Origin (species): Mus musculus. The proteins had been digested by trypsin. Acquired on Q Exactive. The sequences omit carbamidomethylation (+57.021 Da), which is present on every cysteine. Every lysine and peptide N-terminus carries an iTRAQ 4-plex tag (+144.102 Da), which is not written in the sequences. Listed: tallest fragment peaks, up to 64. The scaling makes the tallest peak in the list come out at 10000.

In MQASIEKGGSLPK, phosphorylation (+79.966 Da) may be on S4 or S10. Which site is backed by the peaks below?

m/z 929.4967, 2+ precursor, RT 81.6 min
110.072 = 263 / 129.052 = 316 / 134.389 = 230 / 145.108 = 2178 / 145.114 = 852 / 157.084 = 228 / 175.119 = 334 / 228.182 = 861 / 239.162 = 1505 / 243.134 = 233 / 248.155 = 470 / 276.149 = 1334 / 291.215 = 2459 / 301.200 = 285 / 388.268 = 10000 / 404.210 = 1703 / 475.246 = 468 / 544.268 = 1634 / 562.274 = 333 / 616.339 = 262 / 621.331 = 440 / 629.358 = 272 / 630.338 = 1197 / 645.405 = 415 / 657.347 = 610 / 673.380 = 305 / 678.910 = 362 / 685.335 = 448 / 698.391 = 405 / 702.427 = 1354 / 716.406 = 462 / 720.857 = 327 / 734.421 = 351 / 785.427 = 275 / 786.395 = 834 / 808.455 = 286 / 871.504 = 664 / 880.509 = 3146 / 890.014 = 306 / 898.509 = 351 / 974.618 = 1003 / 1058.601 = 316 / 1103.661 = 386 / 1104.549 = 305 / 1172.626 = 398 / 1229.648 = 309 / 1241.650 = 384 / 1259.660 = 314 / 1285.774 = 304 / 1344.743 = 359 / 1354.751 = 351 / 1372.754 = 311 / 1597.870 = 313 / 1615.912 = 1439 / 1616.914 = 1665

The site of modification is S4; the peptide is MQAS[Phospho]IEKGGSLPK. With the modification on S4 there is a fit to y5+ at 645.405, y6+ at 702.427 and y7+ at 974.618; with it on S10 there is not.

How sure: very strong, 99%
Peak labels: whole tag = 145.11; int. IE = 243.13; a1+ = 248.16; b1+ = 276.15; y1+ = 291.22; y2+ = 388.27; b2+ = 404.21; b3+ = 475.25; b4-H3PO4+ = 544.27; b10-H3PO4++ = 630.34; y5+ = 645.41; b5-H3PO4+ = 657.35; y11-H3PO4++ = 678.91; y6+ = 702.43; b6-H3PO4+ = 786.40; precursor-H3PO4++ = 880.51; y7+ = 974.62; b7-H3PO4+ = 1058.60; y8+ = 1103.66; b9-H3PO4+ = 1172.63; b10-H3PO4+ = 1259.66; y10-H3PO4+ = 1285.77; b11-H3PO4+ = 1372.75